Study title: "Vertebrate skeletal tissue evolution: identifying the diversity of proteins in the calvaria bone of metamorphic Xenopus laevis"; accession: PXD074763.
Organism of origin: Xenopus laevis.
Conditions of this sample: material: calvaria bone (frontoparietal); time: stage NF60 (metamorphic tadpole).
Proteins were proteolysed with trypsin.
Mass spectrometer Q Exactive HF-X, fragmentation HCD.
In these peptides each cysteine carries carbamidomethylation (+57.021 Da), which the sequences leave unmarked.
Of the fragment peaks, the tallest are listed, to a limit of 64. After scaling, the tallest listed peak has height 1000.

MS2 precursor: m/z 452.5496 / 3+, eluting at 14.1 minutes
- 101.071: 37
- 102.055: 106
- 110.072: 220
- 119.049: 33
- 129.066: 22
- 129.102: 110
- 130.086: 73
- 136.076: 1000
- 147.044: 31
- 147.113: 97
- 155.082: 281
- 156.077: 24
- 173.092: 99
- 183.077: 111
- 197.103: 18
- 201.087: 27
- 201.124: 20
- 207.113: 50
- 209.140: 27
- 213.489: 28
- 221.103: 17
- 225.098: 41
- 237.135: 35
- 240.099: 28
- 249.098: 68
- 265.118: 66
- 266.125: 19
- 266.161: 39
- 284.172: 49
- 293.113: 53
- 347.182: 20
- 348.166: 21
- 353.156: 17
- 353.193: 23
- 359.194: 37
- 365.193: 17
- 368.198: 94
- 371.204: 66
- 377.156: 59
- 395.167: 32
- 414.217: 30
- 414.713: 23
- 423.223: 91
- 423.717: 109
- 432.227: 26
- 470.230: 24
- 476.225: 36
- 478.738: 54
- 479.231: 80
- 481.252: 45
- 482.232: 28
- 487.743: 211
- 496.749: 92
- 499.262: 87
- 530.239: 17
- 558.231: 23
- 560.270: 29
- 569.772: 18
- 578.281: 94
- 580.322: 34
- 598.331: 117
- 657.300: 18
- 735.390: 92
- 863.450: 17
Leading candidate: EAYEQHVQSHK (99%)
Chemical formula: C58H86N18O20 | Share of listed intensity explained: 79% | Backbone bonds with an ion: 9 of 10 | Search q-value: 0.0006 | Neutral mass: 1354.627 Da | Cleavage: one end was not made by the enzyme | Order not fixed by the main ion series: E1-A2
Marked peaks: imm Y = 136.076, imm H = 110.072, y8-H2O++ = 487.743, y5 = 598.331, b2-H2O = 183.077, y1-H2O = 129.102, y7-NH3++ = 423.717, a1 = 102.055, a2 = 173.092, y1 = 147.113, y9++ = 578.281, y6++ = 368.198, y6 = 735.390, y8++ = 496.749, y7-H2O++ = 423.223, y4 = 499.262, y1-NH3 = 130.086, y3 = 371.204, internal YE-CO = 265.118, internal EQH-H2O = 377.156, internal YE = 293.113, y2 = 284.172, y4-H2O = 481.252, internal SH = 225.098, y2-H2O = 266.161, y6-H2O++ = 359.194, imm Q = 101.071, internal HV = 237.135, y5-H2O = 580.322, internal EQH = 395.167, y4-NH3 = 482.232, internal HV-CO = 209.140, b2 = 201.087, y7++ = 432.227, internal YEQH = 558.231, y3-H2O = 353.193, internal QH = 266.125, internal SH-CO = 197.103, y9-NH3++ = 569.772, internal QSH = 353.156, internal QHV = 365.193, y7 = 863.450